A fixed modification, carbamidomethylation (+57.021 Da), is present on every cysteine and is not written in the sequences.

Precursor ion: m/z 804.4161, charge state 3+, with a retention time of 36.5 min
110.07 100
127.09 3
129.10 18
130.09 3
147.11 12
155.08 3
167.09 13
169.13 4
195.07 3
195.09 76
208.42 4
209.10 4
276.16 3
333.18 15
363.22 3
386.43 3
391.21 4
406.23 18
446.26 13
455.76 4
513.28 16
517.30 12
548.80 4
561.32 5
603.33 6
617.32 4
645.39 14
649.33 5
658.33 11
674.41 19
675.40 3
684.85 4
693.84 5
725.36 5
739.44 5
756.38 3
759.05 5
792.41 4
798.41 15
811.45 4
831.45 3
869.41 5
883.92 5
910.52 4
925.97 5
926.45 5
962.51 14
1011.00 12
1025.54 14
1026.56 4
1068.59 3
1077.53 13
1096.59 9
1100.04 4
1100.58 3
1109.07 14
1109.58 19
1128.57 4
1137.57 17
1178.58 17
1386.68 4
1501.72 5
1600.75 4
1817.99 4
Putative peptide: HGPVGLLHVDAHTDTTDKALGEK (confidence 99%)
Modifications: none | Chemical formula: C104H167N31O35 | Error: +1.0 ppm | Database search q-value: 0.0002 | Observed mass: 2410.226 Da
Fragment assignments:
| m/z | ion |
|---|---|
| 110.07 | imm. H |
| 195.09 | b2 |
| 674.41 | b7 |
| 406.23 | b8²⁺ |
| 129.10 | y1-H2O |
| 1137.57 | y22²⁺ |
| 1178.58 | y11 |
| 513.28 | b10²⁺ |
| 333.18 | y3 |
| 798.41 | precursor-H2O³⁺ |
| 1025.54 | b10 |
| 645.39 | y6 |
| 962.51 | y9 |
| 1109.07 | y21²⁺ |
| 167.09 | y3²⁺ |
| 446.26 | y4 |
| 1077.53 | y10 |
| 517.30 | y5 |
| 147.11 | y1 |
| 1011.00 | y19²⁺ |
| 658.33 | y12²⁺ |
| 1096.59 | b11 |
| 561.32 | b6 |
| 869.41 | y16²⁺ |
| 693.84 | y13²⁺ |
| 649.33 | y12-H2O²⁺ |
| 925.97 | y17²⁺ |
| 1501.72 | y14 |
| 725.36 | b14²⁺ |
| 883.92 | b17²⁺ |
| 548.80 | b11²⁺ |
| 910.52 | b9 |
| 811.45 | b8 |
| 1600.75 | y15 |
| 391.21 | b4 |
| 455.76 | b9²⁺ |
| 1128.57 | y22-H2O²⁺ |
| 209.10 | int AH |
| 1386.68 | y13 |
| 684.85 | y13-H2O²⁺ |
| 617.32 | b12²⁺ |
| 1068.59 | a11 |
| 1100.58 | y21-NH3²⁺ |
| 155.08 | int GP |
| 127.09 | int GP-CO |
| 130.09 | y1-NH3 |
| 363.22 | a4 |
| 276.16 | y2 |

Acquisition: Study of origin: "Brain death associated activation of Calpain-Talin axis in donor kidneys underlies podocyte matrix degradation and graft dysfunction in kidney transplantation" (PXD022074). The sample was taken from Homo sapiens. The sample: run type: fraction series; material: kidney cortex biopsy, pooled; fraction: gel slice 16. The protein sample was treated with trypsin for digestion. For these measurements the instrument was Q Exactive HF.